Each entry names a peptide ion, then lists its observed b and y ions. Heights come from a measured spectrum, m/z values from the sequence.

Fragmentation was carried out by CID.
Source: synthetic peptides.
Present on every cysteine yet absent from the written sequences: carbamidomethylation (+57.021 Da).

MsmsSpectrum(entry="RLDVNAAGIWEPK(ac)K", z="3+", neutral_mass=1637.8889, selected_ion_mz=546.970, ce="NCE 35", mass=[159.113,299.669,317.218,335.188,365.200,370.706,385.219,399.217,414.271,421.742,450.253,455.759,484.288,485.771,521.290,598.331,613.320,661.846,669.368,729.393,740.405,746.899,797.426,842.477,899.499,910.510], int=[10,20,10,70,410,120,10,130,330,100,160,819,10,50,10,40,380,10,90,999,130,809,529,30,130,340], ann=["y2^2","b5^2","y2","b6^2","y5^2","b7^2","b3","b8^2","y3","y6^2","y7^2","b9^2","b4","y8^2","y9^2","b5","b11^2","b12^2","b6","y5","b7","b13^2","b8","y6","y7","b9"])

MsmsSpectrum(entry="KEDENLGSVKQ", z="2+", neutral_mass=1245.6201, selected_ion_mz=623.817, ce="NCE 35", mass=[258.145,275.171,316.192,373.172,374.240,437.201,437.735,461.272,495.249,502.214,518.293,550.783,559.770,616.257,631.377,729.341,745.420,786.363,873.395,874.463,972.463,989.490,1100.558,1118.532], int=[85,280,37,85,122,24,49,146,12,97,195,85,171,73,12,122,97,73,207,171,999,171,646,256], ann=["b2","y2","y6^2","b3","y3","b8^2","y8^2","y4","y9^2","b4","y5","b10^2","y10^2","b5","y6","b6","y7","b7","b8","y8","b9","y9","b10","y10"])

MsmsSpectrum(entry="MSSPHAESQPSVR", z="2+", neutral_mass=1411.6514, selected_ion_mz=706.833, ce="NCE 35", mass=[306.112,361.219,403.165,458.272,505.754,540.224,554.281,570.243,586.331,597.797,611.261,641.313,673.363,740.303,802.405,827.335,873.442,955.394,1010.501,1107.554,1194.586,1238.547,1281.618], int=[20,10,10,380,470,100,999,30,80,290,130,100,360,180,410,70,549,220,160,150,30,50,20], ann=["b3","y3","b4","y4","y9^2","b5","y10^2","b11^2","y5","y11^2","b6","y12^2","y6","b7","y7","b8","y8","b9","y9","y10","y11","b12","y12"])

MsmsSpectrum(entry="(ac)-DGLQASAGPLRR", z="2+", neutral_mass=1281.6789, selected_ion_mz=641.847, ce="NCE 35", mass=[328.150,414.246,456.209,527.246,554.791,563.328,598.378,1108.575], int=[20,10,10,20,30,999,10,20], ann=["b3","y8^2","b4","b5","b11^2","y11^2","y5","b11"])

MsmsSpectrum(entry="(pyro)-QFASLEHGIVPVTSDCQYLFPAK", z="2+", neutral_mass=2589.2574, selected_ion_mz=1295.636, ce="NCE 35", mass=[462.271,530.261,575.355,659.304,738.419,796.362,853.384,966.468,1008.462,1026.508,1065.004,1065.536,1087.551,1141.535,1166.586,1228.567,1261.658,1329.614,1362.705,1428.683,1449.737,1525.736,1564.764,1624.804,1724.795,1737.888,1794.909,1852.853,1931.968], int=[40,10,20,20,30,200,310,609,80,140,80,999,10,30,20,70,120,110,20,20,10,999,110,260,10,30,160,20,20], ann=["y4","b5","y5","b6","y6","b7","b8","b9","b18^2","y8","b19^2","b10","y19^2","y9","y21^2","y10","b12","y11","b13","y12","b14","y13","b15","y14","b16","y15","y16","b17","y17"])

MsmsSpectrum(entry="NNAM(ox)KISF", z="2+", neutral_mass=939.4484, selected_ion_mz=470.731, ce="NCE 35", mass=[166.086,229.093,253.118,300.130,321.170,344.676,356.689,366.202,388.192,413.710,447.166,494.297,575.261,641.333,688.345,712.370,775.377], int=[565,290,970,217,14,29,72,72,348,188,130,130,87,376,999,666,637], ann=["y1","b2","y2","b3","y5^2","b6^2","y6^2","y3","b7^2","y7^2","b4","y4","b5","y5","b6","y6","b7"])

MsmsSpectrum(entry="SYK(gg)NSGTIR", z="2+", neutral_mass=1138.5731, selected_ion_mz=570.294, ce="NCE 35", mass=[175.119,251.103,288.203,389.251,445.246,446.272,493.241,526.778,533.304,607.283,647.347,694.315,751.337,852.385,889.485,965.469], int=[60,40,80,50,999,160,539,100,300,60,619,70,40,30,160,70], ann=["y1","b2","y2","y3","y7^2","y4","b3","y8^2","y5","b4","y6","b5","b6","b7","y7","b8"])

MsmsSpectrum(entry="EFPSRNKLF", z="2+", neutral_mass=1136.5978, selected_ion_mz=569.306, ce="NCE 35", mass=[166.086,277.118,279.170,407.265,430.225,431.251,461.203,486.767,504.785,521.308,617.304,677.409,731.347,859.442,861.494,972.526], int=[20,40,60,20,30,30,460,999,10,10,10,20,20,190,10,60], ann=["y1","b2","y2","y3","b7^2","y7^2","b4","b8^2","y8^2","y4","b5","y5","b6","b7","y7","b8"])

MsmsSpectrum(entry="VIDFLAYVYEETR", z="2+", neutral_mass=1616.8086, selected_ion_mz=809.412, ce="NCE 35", mass=[276.167,328.187,398.695,405.209,475.255,515.746,534.252,588.339,645.822,659.376,697.315,703.335,759.877,796.384,822.440,921.508,959.447,1030.484,1084.571,1143.568,1213.614,1290.636,1342.656,1405.663,1443.704], int=[90,60,20,150,190,30,460,230,30,400,949,50,40,390,230,509,999,699,310,180,110,50,90,140,90], ann=["y2","b3","y6^2","y3","b4","y8^2","y4","b5","y10^2","b6","y5","y11^2","y12^2","y6","b7","b8","y7","y8","b9","y9","b10","y10","b11","y11","b12"])

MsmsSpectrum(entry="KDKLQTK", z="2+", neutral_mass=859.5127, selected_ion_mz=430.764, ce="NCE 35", mass=[147.113,243.158,244.129,372.224,376.219,485.308,489.303,617.398,714.414,732.425], int=[40,999,70,300,10,10,50,10,60,40], ann=["y1","b4^2","b2","b3","y3","b4","y4","y5","b6","y6"])

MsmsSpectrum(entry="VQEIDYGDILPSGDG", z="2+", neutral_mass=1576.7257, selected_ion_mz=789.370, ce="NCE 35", mass=[335.120,357.177,432.173,470.261,545.257,585.288,658.341,748.351,773.368,805.373,830.389,920.400,993.452,1033.484,1108.479,1146.568,1221.563,1243.620,1330.652,1387.674], int=[20,90,799,80,659,60,80,190,60,40,190,50,90,659,100,999,20,10,20,10], ann=["y4","b3","y5","b4","y6","b5","y7","b6","y8","b7","y9","b8","y10","b9","y11","b10","y12","b11","b12","b13"])

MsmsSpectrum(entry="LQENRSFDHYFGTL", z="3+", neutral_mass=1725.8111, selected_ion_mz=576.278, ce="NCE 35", mass=[242.150,495.736,564.265,645.797,678.820,719.331,743.341,747.842,798.365,807.371], int=[40,10,130,40,20,80,330,180,999,40], ann=["b2","b8^2","b9^2","b10^2","y11^2","b11^2","y12^2","b12^2","b13^2","y13^2"])

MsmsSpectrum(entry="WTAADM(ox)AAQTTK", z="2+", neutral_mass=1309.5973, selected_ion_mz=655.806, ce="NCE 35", mass=[248.160,288.134,310.174,349.208,359.171,430.208,441.205,476.724,477.267,512.242,545.235,548.304,562.766,619.341,692.271,763.308,766.376,834.345,881.403,952.440,962.404,1023.478,1063.451,1124.525,1164.499], int=[60,170,30,260,40,100,40,90,290,240,160,280,100,250,20,80,280,190,440,400,140,999,40,100,60], ann=["y2","b2","y6^2","y3","b3","b4","y8^2","y9^2","y4","y10^2","b5","y5","y11^2","y6","b6","b7","y7","b8","y8","y9","b9","y10","b10","y11","b11"])